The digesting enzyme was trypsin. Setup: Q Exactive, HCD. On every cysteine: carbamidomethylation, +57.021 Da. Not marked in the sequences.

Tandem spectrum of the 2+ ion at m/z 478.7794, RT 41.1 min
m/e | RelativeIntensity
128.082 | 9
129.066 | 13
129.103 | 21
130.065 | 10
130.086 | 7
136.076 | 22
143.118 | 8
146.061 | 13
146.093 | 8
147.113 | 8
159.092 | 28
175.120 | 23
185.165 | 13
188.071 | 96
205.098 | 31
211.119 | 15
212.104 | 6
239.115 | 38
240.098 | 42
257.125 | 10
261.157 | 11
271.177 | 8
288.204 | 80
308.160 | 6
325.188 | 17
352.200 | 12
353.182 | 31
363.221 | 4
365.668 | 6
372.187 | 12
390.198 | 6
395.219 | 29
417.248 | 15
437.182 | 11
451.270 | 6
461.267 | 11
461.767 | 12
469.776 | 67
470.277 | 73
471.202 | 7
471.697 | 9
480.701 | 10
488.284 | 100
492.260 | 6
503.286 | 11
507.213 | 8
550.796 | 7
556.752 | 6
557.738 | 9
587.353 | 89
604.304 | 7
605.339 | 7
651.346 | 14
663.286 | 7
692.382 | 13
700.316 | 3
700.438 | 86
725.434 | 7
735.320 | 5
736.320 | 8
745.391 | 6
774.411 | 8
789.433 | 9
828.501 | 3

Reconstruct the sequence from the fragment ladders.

Neutral precursor mass: 955.544 Da, from m/z 478.7794 at charge 2+.

The y ions, taken from the C-terminus, build up from water plus a proton (19.018):
y1 175.120: +156.102 = R
y2 288.204: +113.084 = L/I
y3 417.248: +129.044 = E
y4 488.284: +71.036 = A
y5 587.353: +99.069 = V
y6 700.438: +113.085 = L/I
y7 828.501: +128.063 = Q
From the last y ion up to MH+: 128.05 = Q

Matched peptide: QQIVAELR. Calculated mass: 955.545 Da. Note that the steps do not separate L from I.

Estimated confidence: almost certain
Peak identities: 488.284 [y(4)], 587.353 [y(5)], 700.438 [y(6)], 288.204 [y(2)], 470.277 [y(4)-H2O], 469.776 [prec-H2O++], 240.098 [b(2)-NH3], 239.115 [b(2)-H2O], 353.182 [b(3)-NH3], 175.120 [y(1)], 417.248 [y(3)], 651.346 [b(6)-H2O], 352.200 [b(3)-H2O], 257.125 [b(2)], 271.177 [y(2)-NH3], 451.270 [b(4)-H2O], 828.501 [y(7)]